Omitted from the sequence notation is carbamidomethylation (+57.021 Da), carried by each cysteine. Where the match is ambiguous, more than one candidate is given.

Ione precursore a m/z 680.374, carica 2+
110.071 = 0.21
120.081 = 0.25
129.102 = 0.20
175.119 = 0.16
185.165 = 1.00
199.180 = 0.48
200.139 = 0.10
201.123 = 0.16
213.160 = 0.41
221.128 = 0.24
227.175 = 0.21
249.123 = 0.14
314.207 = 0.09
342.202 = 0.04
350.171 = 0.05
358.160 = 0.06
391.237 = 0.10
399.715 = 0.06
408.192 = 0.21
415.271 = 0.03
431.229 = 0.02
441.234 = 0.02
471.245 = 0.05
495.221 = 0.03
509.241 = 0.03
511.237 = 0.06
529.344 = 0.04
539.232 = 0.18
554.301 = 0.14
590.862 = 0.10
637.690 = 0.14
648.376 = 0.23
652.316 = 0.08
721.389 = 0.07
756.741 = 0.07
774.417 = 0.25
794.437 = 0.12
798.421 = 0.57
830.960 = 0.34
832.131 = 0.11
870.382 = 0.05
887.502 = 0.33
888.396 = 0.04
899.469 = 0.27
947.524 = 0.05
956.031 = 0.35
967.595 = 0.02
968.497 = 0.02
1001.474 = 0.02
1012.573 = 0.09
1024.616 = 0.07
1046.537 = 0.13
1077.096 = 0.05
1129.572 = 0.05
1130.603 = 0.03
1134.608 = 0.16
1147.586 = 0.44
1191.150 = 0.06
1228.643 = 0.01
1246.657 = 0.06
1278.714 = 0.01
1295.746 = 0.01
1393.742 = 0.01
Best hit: IVTFTPFYMIK
Confidence in the match: 0.99
Formula: C68H102N12O15S; Calculated mass: 1358.7308 Da; From protein: Intermembrane lipid transfer protein VPS13A (VPS13A, Q96RL7); Protein positions: 2308-2318; Protein's organism: Homo sapiens; Residues the ladder does not order: P6-F7, M9-K11
Peaks accounted for:
y3	391.237
y4	554.301
y6	798.421
y6++	399.715
y7	899.469
y8	1046.537
y9	1147.586
y10	1246.657
b2	213.160
b3	314.207
y1-H2O	129.102
y7-H2O++	441.234
y9-H2O	1129.572
y10-H2O	1228.643
a2	185.165
internal-TFT	350.171
internal-PFY	408.192
internal-TPFY	509.241
internal-PFYM	539.232
internal-PFYMI	652.316
Imm-F	120.081

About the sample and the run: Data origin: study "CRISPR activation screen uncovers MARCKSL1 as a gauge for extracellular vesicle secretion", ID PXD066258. Taxon: Homo sapiens. Digestion: trypsin. Precursor fragmentation: HCD.